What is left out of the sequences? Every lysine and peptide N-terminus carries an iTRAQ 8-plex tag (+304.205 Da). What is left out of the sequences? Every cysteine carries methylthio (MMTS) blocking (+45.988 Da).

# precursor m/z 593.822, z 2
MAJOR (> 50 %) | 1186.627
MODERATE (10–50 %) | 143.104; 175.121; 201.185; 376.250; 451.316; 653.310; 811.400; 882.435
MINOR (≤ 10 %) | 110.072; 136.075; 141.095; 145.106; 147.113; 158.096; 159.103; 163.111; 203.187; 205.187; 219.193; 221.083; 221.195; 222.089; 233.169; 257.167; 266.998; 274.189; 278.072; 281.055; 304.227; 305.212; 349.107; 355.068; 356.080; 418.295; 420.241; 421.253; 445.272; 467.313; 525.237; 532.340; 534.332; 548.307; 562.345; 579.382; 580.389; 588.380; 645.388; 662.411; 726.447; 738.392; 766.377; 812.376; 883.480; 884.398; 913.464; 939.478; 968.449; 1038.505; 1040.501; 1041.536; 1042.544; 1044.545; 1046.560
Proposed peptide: ACQIFVR (high)
Modified residues: only the fixed ones
Theoretical neutral mass: 1185.6305 Da
Cleavages seen: 6 of 6
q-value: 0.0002
Stretches of unproven order: none
Annotated peaks: y1 = 175.121 | y2 = 274.189 | y3 = 421.253 | y4 = 534.332 | y5 = 662.411 | y6 = 811.400 | b1 = 376.250 | b2 = 525.237 | b3 = 653.310 | b4 = 766.377 | b5 = 913.464 | a4 = 738.392 | cleaved tag = 305.212

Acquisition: This one is from Homo sapiens. Sample conditions: strain: Calu-3; material: cells. Proteins were proteolysed with trypsin. Recorded on TripleTOF 5600.